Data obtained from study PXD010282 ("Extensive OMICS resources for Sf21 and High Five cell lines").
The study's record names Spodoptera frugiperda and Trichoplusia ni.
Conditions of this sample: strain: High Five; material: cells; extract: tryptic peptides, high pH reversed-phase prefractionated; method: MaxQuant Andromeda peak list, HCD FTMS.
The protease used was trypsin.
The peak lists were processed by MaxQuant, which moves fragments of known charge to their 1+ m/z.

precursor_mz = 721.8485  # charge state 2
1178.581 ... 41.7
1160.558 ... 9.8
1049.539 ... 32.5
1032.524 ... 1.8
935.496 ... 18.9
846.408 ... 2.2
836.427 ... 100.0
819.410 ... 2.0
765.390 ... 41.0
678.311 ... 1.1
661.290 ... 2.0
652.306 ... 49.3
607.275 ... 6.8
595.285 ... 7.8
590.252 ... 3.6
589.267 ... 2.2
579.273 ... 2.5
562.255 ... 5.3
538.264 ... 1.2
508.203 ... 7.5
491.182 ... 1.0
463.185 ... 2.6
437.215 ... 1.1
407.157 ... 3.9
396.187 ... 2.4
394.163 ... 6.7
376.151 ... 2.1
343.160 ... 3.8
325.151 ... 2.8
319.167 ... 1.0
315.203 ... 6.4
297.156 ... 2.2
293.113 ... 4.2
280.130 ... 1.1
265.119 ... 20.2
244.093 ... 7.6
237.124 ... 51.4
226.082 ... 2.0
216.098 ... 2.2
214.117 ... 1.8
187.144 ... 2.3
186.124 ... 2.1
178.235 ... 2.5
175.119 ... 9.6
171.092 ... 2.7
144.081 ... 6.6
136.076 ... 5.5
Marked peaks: y1 +R at 175.12, y3 +FD at 437.22, y4 +T at 538.26, y5 +G at 595.29, y6 +G at 652.31, y7 +L at 765.39, y8 +A at 836.43, y9 +V at 935.50, y10 +N at 1049.54, y11 +E at 1178.58, b2 +TY at 265.12, b3 +E at 394.16, b4 +N at 508.20, b5 +V at 607.28, b6 +A at 678.31, b3-18 at 376.15, b4-17 at 491.18, b5-18 at 589.27, b5-17 at 590.25, b6-17 at 661.29, a2 at 237.12, int(NV-28) at 186.12, int(NV) at 214.12, int(GGT) at 216.10, int(EN-18) at 226.08, int(EN) at 244.09, int(YE) at 293.11, int(ENV-18) at 325.15, int(ENV) at 343.16, int(YEN) at 407.16, imm. Y at 136.08
Sequence: TYENVALGGTFDR (prob. 99%)
PTMs: none | Bonds covered: 10 of 12 | Protein: Bifunctional coenzyme A synthase (LOC113499988, A0A7E5W6Z1) | Location: 162-174 | Observed mass: 1441.682 Da | Order taken from the database: T1-Y2, F11-D12